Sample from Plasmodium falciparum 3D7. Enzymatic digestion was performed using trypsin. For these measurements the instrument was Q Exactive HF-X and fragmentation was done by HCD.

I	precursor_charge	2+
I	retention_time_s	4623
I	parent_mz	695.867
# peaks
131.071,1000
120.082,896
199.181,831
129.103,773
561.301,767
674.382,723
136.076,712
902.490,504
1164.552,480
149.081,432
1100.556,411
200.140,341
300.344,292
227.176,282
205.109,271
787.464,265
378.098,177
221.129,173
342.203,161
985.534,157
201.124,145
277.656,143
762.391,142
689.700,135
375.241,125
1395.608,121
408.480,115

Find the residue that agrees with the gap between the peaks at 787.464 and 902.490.
The difference is 115.026, which corresponds to aspartate (D), residue mass 115.027.

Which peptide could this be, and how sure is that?
LLDM[Oxidation]DLLGEISR (99%)

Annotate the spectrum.
375.241 -> y3 +ISR, 561.301 -> y5 +GE, 674.382 -> y6 +L, 787.464 -> y7 +L, 902.490 -> y8 +D, 1164.552 -> y10 +DM[Oxidation], 227.176 -> b2 +LL, 342.203 -> b3 +D, 985.534 -> y9-CH4SO, 1100.556 -> y10-CH4SO, 199.181 -> a2, 378.098 -> internal DM[Oxidation]D

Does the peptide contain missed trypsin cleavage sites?
None present.

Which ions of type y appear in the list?
y3, y5, y6, y7, y8 and y10.